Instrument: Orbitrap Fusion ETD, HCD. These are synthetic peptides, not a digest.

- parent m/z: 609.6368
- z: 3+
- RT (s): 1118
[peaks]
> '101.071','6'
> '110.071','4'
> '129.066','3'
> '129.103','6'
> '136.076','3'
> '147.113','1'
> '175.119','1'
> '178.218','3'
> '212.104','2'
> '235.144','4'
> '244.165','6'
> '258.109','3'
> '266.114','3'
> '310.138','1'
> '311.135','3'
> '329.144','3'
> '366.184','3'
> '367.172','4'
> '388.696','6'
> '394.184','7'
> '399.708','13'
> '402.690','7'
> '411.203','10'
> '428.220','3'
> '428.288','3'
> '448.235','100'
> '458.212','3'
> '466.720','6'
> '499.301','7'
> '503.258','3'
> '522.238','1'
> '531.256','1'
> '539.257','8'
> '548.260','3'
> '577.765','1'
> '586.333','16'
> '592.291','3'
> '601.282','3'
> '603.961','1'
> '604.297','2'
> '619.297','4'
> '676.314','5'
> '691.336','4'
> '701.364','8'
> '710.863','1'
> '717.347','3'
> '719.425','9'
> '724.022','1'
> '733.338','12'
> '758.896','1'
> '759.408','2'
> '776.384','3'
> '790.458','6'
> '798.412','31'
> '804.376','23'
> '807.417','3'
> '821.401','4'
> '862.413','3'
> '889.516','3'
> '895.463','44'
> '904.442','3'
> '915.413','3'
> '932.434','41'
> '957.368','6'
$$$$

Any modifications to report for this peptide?
No, nothing to report.

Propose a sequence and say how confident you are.
AGAGHPGAGGAQPPDSPAGVR
ID confidence: 0.99

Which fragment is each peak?
- a2, 101.071
- H immonium, 110.071
- b2, 129.066
- y1, 175.119
- int PPD, 310.138
- a5, 366.184
- b10^2+, 367.172
- b5, 394.184
- y8^2+, 399.708
- b11^2+, 402.690
- int PGAGGA, 411.203
- y9^2+, 448.235
- b12-NH3^2+, 458.212
- b12^2+, 466.720
- y5, 499.301
- y10-H2O^2+, 503.258
- b7, 548.260
- y6, 586.333
- b8-H2O, 601.282
- prec-NH3^3+, 603.961
- prec-NH3^3+ 13C, 604.297
- b8, 619.297
- b9, 676.314
- y7, 701.364
- b10, 733.338
- a11, 776.384
- y8, 798.412
- b11, 804.376
- y9, 895.463
- a12, 904.442
- b12-NH3, 915.413
- b12, 932.434

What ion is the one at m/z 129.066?
For m/z 129.066, the assignment is b2: the first 2 residues (AG), charge 1+.

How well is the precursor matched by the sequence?
Since the calculated m/z is 609.6346, the error works out to +3.6 ppm.

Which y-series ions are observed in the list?
y1, y5, y6, y7, y8 and y9.